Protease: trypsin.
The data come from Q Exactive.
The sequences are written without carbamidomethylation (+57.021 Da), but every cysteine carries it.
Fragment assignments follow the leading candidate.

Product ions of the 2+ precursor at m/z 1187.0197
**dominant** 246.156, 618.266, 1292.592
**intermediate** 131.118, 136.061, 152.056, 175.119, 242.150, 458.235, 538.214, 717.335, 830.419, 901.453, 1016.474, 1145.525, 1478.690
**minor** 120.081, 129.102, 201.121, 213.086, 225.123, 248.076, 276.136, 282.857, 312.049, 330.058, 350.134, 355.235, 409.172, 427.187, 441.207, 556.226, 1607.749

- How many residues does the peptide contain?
  Its length is 20 residues.

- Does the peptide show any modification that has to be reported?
  Yes, phosphorylation on S4.

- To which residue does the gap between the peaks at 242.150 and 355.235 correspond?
  The gap amounts to 113.085; the matching residue is leucine or isoleucine (L/I) at residue mass 113.084.

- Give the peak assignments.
  175.12 y1 +R, 246.16 y2 +A, 458.24 y4 +PD, 618.27 y5 +C, 717.34 y6 +V, 830.42 y7 +L, 901.45 y8 +A, 1016.47 y9 +D, 1145.53 y10 +E, 1292.59 y11 +F, 1478.69 y13 +SV, 1607.75 y14 +E, 242.15 b2 +LQ, 355.24 b3 +L, 441.21 y4-NH3, 225.12 b2-NH3, 213.09 internal PD, 120.08 imm F

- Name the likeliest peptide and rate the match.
  LQLS(+79.97)DEESVFEDALVCPDAR
P(correct): 99%

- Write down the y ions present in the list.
  y1, y2, y4, y5, y6, y7, y8, y9, y10, y11, y13 and y14.

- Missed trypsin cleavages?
  Count: 0.

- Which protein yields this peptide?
  Pleckstrin homology-like domain family B member 2 (Phldb2, Q8K1N2), residues 483 to 502.